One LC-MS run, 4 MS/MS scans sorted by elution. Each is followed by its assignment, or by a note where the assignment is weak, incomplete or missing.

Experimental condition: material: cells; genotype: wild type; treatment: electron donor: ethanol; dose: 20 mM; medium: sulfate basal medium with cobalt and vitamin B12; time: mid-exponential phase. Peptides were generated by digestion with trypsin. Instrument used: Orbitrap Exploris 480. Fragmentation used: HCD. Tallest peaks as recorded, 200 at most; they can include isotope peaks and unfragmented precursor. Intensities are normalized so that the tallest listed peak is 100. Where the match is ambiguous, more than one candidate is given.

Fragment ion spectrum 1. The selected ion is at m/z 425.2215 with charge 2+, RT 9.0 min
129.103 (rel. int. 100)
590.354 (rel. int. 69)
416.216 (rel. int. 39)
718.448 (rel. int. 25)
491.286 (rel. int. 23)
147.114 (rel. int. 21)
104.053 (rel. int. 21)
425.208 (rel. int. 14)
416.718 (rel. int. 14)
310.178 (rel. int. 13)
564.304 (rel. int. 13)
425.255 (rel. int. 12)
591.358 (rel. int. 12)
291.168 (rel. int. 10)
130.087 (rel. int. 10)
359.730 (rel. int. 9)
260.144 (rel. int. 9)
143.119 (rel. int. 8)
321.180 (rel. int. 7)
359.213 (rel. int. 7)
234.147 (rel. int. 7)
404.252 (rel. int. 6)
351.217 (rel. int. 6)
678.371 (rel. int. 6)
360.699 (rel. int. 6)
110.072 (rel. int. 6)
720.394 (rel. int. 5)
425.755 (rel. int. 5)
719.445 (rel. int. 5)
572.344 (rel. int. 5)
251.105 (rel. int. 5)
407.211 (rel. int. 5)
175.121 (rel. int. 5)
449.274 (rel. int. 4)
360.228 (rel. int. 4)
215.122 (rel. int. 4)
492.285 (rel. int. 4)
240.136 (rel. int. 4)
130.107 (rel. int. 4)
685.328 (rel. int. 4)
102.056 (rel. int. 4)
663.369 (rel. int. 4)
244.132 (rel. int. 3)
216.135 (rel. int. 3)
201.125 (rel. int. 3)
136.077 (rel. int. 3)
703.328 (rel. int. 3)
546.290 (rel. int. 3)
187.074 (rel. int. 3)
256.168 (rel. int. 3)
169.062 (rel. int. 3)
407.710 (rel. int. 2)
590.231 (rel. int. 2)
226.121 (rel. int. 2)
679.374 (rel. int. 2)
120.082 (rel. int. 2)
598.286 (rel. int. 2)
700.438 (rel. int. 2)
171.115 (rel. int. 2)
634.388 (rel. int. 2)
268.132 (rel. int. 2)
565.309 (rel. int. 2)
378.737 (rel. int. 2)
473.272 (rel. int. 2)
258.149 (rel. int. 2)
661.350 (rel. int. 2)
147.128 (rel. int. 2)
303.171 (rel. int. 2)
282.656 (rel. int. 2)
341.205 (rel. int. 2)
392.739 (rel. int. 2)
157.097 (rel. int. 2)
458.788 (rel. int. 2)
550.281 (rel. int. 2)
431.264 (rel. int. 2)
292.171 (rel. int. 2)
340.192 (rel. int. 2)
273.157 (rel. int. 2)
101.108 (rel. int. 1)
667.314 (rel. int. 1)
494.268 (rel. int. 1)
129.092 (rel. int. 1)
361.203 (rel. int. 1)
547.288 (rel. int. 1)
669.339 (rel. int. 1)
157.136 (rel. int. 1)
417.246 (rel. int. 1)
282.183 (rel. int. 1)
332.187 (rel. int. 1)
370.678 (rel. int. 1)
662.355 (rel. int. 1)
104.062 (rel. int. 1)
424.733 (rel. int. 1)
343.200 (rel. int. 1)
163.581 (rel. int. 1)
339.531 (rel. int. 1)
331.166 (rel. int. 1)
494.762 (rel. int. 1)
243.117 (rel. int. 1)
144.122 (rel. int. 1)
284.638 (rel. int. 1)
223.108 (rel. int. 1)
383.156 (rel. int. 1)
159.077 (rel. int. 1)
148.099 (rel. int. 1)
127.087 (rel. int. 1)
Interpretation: EGVDKSSK (firm)
Formula: C34H60N10O15
Mass error: +5.3 ppm
Fragment matches: immonium K (101.108), a1 (102.056), y1-H2O (129.103), y1-NH3 (130.087), y1-H2O isotope (130.107), y1 (147.114), a2 (159.077), b2-H2O (169.062), b2 (187.074), y2-H2O (216.135), y2 (234.147), a3 (258.149), b3-H2O (268.132), y5++ (282.656), y3-H2O (303.171), y3 (321.180), DKS internal (331.166), y6++ (332.187), VDK internal (343.200), y7++ (360.699), y7++ isotope (361.203), b4-H2O (383.156), p-H2O++ (416.216), p-H2O++ isotope (416.718), y4-H2O (431.264), y4 (449.274), y5-H2O (546.290), y5 (564.304), y5 isotope (565.309), b6-H2O (598.286), y6 (663.369), b7-H2O (685.328), b7 (703.328), y7 (720.394)

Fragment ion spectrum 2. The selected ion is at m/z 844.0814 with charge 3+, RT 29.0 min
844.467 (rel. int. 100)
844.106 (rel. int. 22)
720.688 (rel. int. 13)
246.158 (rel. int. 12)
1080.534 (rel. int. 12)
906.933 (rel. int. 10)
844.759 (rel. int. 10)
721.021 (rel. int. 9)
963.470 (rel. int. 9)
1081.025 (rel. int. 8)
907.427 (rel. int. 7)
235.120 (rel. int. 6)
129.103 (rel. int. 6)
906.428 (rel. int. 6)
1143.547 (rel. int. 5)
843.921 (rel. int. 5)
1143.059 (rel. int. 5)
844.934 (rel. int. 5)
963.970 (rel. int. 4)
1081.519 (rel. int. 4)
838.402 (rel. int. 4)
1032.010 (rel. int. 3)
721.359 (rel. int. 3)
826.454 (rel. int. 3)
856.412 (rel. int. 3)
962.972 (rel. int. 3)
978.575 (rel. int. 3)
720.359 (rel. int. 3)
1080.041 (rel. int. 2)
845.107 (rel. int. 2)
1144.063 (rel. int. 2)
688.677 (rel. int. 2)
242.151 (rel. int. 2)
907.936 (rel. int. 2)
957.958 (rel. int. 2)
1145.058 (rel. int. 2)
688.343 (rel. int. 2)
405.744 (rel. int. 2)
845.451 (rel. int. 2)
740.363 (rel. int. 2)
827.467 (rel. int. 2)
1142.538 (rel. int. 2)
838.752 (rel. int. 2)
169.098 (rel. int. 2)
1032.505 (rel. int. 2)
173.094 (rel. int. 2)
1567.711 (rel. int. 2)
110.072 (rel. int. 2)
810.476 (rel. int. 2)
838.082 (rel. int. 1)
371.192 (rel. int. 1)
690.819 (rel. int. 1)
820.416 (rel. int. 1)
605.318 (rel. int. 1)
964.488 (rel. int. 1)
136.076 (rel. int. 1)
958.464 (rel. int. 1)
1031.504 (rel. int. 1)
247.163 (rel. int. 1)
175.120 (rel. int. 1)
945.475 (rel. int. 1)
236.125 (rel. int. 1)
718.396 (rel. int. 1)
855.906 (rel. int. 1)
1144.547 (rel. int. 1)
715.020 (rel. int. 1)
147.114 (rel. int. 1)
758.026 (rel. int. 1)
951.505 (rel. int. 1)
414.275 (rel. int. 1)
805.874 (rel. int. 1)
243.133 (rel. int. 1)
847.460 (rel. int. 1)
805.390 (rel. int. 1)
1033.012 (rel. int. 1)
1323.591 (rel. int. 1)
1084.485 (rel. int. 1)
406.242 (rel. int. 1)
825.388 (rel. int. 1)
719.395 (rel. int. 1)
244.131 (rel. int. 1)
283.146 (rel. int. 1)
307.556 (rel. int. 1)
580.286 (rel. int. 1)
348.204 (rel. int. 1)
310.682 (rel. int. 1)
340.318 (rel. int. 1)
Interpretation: AGLEPHITTMVGYPWETREDAR via the M+1 peak (good)
Formula: C111H169N31O35S
Fragment matches: immonium H (110.072), immonium Y (136.076), y1 (175.120), b3 (242.151), y2 (246.158), y2 isotope (247.163), PHI internal (348.204), b4 (371.192), y9++ (580.286), b6 (605.318), b7 (718.396), b7 isotope (719.395), y13++ (805.390), p-NH3+++ (838.082), y14++ (855.906), y14++ isotope (856.412), y15++ (906.428), y15++ isotope (906.933), y15++ 2nd isotope (907.427), y15++ 3rd isotope (907.936), y16++ (962.972), y16++ isotope (963.470), y16++ 2nd isotope (963.970), y17++ (1031.504), y17++ isotope (1032.010), y17++ 2nd isotope (1032.505), y17++ 3rd isotope (1033.012), y18++ (1080.041), y18++ isotope (1080.534), b20++ (1142.538)

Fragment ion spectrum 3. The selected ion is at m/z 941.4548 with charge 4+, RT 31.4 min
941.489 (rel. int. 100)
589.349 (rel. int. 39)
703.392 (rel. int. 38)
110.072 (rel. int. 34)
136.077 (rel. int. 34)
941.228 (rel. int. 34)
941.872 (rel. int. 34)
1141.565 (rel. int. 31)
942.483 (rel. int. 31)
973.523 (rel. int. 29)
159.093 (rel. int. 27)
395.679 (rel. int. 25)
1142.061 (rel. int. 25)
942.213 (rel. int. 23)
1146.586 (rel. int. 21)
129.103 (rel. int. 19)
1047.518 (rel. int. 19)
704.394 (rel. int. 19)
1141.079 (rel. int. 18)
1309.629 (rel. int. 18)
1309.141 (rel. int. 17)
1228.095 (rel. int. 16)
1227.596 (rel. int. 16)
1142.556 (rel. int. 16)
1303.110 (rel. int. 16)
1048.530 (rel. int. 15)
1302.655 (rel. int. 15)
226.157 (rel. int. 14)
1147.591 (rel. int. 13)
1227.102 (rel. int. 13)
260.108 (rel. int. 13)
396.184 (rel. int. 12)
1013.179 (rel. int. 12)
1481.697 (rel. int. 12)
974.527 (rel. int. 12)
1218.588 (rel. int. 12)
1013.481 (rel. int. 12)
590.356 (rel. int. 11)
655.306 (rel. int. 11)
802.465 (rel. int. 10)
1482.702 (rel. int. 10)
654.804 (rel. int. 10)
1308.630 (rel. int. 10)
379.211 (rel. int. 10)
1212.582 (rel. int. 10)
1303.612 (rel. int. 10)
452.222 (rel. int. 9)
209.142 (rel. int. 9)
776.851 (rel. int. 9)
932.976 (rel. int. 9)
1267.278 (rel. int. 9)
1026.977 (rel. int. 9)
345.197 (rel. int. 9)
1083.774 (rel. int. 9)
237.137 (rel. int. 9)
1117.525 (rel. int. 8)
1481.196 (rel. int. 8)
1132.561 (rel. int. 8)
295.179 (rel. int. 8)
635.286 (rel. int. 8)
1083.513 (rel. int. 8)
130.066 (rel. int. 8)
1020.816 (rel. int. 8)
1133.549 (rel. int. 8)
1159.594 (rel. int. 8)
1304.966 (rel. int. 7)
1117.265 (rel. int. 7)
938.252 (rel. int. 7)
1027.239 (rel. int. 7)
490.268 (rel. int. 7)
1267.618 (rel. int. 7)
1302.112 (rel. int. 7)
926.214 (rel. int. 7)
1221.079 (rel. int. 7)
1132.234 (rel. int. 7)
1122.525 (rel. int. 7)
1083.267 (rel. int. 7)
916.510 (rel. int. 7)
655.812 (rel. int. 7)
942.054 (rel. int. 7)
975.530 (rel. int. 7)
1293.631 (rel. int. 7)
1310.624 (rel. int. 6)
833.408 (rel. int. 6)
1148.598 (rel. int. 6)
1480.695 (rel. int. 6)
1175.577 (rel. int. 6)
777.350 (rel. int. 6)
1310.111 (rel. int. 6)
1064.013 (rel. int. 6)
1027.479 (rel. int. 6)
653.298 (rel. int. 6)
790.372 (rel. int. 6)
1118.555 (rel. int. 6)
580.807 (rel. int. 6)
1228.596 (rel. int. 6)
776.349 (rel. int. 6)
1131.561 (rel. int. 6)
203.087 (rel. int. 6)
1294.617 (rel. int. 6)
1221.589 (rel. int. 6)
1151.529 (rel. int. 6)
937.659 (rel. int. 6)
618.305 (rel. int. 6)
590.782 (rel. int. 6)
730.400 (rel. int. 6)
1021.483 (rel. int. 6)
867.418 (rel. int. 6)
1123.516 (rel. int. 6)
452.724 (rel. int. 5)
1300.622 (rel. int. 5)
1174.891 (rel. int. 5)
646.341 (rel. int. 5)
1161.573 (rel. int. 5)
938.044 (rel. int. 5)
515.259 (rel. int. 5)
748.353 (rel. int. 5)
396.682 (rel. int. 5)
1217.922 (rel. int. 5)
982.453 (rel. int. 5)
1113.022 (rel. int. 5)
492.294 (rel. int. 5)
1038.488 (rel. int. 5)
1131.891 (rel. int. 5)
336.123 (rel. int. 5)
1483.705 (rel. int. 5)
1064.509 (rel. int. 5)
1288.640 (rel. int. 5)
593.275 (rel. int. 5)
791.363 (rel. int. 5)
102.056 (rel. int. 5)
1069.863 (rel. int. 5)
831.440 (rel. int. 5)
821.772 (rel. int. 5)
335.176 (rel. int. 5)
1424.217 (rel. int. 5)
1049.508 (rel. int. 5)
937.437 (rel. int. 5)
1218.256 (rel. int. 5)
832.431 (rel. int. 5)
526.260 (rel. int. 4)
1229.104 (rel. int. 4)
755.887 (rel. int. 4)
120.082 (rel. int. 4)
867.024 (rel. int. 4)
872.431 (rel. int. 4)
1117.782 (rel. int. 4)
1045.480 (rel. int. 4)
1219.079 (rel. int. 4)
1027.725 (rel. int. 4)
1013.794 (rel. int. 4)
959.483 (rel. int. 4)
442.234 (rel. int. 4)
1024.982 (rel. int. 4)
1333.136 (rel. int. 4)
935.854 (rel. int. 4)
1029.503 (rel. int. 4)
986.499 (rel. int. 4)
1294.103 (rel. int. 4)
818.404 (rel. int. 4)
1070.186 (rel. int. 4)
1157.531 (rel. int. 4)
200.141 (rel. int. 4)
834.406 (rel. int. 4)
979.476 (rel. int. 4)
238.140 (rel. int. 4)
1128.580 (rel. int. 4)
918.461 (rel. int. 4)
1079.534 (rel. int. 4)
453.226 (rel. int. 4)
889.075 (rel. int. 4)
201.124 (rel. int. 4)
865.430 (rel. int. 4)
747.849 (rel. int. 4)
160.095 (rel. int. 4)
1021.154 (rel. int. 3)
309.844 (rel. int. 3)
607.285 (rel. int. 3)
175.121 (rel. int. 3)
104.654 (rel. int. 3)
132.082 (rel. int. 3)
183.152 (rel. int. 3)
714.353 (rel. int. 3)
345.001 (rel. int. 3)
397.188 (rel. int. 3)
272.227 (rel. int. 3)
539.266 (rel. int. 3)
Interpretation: AKIMQASTSEVYGDPSVHPQPESYWGNVNPIGFR via the M+1 peak (fair); alternatively AKIMQASTSEVYGDPSVHPQ[Deamidated]PESYWGNVNPIGFR (speculative)
Fragment matches for the leading candidate: immonium E (102.056), immonium H (110.072), immonium F (120.082), immonium Y (136.077), immonium W (159.093), immonium W isotope (160.095), y1 (175.121), b2 (200.141), VH-CO internal (209.142), VH internal (237.137), MQ internal (260.108), y5++ (295.179), YGD internal (336.123), y3 (379.211), y4 (492.294), b10-H2O++ (515.259), y5 (589.349), y5 isotope (590.356), y6 (703.392), y6 isotope (704.394), b7 (730.400), y7 (802.465), y14++ (818.404), b8 (831.440), b16++ (833.408), y8 (916.510), b9 (918.461), y9 (973.523), y9 isotope (974.527), y9 2nd isotope (975.530), b10-H2O (1029.503), b10 (1047.518), b10 isotope (1048.530), b20++ (1064.013), b20++ isotope (1064.509), y19-H2O++ (1083.513), b11-H2O (1128.580), y20++ (1141.079), b11 (1146.586), b11 isotope (1147.591), b11 2nd isotope (1148.598), y10 (1159.594), y22-NH3++ (1218.588), y22++ (1227.102), y22++ isotope (1227.596), y22++ 2nd isotope (1228.095), y22++ 3rd isotope (1228.596), b24++ (1302.112), y23++ (1308.630), y23++ isotope (1309.141), b27++ (1480.695), b27++ isotope (1481.196), b27++ 2nd isotope (1481.697)

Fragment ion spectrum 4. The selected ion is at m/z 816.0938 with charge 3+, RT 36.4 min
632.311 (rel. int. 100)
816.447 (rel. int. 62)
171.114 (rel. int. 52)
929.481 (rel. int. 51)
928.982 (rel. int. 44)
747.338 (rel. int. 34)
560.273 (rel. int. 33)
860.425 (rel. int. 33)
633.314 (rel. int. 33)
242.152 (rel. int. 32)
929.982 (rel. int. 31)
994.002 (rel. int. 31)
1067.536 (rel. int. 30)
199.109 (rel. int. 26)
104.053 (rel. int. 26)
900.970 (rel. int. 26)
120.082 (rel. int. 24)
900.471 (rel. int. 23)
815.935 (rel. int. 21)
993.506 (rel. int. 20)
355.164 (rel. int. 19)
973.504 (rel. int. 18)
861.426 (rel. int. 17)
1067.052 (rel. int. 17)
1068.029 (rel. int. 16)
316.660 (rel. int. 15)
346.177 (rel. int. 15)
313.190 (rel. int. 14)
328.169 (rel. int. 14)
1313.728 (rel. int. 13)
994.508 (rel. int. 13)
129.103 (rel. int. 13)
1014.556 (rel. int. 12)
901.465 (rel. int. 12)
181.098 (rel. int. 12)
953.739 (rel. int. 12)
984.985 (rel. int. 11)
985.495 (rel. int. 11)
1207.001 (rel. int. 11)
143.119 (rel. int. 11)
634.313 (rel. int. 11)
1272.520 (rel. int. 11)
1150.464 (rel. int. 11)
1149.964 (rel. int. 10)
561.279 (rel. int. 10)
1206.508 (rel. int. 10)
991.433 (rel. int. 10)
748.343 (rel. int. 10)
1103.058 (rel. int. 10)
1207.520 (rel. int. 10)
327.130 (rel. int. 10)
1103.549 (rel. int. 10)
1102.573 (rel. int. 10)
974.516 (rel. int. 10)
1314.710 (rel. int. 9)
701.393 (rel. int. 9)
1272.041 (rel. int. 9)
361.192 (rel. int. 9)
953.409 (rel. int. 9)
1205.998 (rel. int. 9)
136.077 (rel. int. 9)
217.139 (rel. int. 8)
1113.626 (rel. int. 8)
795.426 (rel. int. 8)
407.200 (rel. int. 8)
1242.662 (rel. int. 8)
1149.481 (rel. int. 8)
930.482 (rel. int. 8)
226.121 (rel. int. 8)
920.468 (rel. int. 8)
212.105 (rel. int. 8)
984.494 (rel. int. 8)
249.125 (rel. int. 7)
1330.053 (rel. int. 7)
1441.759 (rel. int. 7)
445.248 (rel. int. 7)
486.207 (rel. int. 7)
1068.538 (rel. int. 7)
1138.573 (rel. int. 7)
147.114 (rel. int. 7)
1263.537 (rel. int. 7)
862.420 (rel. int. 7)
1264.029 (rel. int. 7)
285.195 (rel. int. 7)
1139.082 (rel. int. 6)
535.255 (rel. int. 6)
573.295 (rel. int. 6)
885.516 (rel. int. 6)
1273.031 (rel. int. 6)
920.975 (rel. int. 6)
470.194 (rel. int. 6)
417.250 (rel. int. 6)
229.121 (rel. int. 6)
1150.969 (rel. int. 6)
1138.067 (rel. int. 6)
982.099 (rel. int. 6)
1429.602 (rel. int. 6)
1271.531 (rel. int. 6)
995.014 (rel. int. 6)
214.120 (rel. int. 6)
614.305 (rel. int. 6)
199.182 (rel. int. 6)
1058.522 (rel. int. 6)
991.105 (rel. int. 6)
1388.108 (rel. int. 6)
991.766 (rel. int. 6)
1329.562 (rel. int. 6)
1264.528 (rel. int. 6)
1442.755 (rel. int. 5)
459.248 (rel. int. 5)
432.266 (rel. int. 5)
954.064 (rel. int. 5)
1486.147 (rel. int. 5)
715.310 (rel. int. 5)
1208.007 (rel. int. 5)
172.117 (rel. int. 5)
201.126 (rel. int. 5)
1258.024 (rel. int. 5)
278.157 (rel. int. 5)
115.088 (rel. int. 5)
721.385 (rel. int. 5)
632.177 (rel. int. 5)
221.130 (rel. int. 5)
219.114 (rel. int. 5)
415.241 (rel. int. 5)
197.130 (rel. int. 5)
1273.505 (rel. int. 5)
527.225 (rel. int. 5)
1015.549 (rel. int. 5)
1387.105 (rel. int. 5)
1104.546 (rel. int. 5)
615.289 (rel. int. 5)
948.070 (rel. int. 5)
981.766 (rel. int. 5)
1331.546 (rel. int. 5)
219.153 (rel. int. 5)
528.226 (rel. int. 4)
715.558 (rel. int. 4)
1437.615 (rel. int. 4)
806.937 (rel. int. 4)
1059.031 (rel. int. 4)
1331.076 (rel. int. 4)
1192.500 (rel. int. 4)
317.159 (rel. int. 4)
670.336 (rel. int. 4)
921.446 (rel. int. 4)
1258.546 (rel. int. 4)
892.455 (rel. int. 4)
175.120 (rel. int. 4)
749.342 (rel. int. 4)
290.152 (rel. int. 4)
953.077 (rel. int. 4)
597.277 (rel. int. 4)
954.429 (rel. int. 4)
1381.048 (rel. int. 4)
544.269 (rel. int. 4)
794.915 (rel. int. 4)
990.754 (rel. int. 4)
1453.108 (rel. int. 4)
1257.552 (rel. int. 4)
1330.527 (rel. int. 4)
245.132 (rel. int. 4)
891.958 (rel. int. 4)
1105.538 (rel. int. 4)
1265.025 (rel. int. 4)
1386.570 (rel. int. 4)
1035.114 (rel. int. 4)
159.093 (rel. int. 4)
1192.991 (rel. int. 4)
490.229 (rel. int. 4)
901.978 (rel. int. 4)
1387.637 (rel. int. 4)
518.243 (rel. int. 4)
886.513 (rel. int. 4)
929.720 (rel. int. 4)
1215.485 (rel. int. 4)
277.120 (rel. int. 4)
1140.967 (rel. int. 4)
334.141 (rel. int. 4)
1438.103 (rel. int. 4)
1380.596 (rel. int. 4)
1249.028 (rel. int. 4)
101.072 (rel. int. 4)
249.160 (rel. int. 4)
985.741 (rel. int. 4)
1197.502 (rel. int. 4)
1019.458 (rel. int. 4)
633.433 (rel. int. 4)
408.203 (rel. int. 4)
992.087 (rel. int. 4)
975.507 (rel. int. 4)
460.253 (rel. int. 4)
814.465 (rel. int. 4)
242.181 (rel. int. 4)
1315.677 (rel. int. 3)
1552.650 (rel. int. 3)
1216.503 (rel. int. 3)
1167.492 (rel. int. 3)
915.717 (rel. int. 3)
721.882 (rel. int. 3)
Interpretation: VAAAFEGPNFQAEVEALKNHFR via the M+1 peak (good)
Formula: C111H165N31O32
Fragment matches: immonium Q (101.072), immonium F (120.082), a2 (143.119), b2 (171.114), b2 isotope (172.117), y1 (175.120), AAA internal (214.120), b3 (242.152), a4 (285.195), AAF internal (290.152), b4 (313.190), FEG internal (334.141), AAAF internal (361.192), y3 (459.248), y3 isotope (460.253), y4 (573.295), y5 (701.393), y12++ (721.385), y12++ isotope (721.882), y13++ (794.915), y6 (814.465), y7 (885.516), y7 isotope (886.513), y15-NH3++ (891.958), y15-NH3++ isotope (892.455), y15++ (900.471), y15++ isotope (900.970), y15++ 2nd isotope (901.465), y16-NH3++ (920.468), y16-NH3++ isotope (920.975), y16++ (928.982), y16++ isotope (929.481), y16++ 2nd isotope (929.982), y16++ 3rd isotope (930.482), y17-H2O++ (984.494), b19-H2O++ (984.985), b19-H2O++ isotope (985.495), y17++ (993.506), b19++ (994.002), b19++ isotope (994.508), b19++ 2nd isotope (995.014), y8 (1014.556), y18-NH3++ (1058.522), y18-NH3++ isotope (1059.031), y18++ (1067.052), y19++ (1102.573), y9 (1113.626), y20++ (1138.067), y20++ isotope (1138.573), y20++ 2nd isotope (1139.082), y10 (1242.662), y11 (1313.728), y12 (1441.759), y12 isotope (1442.755)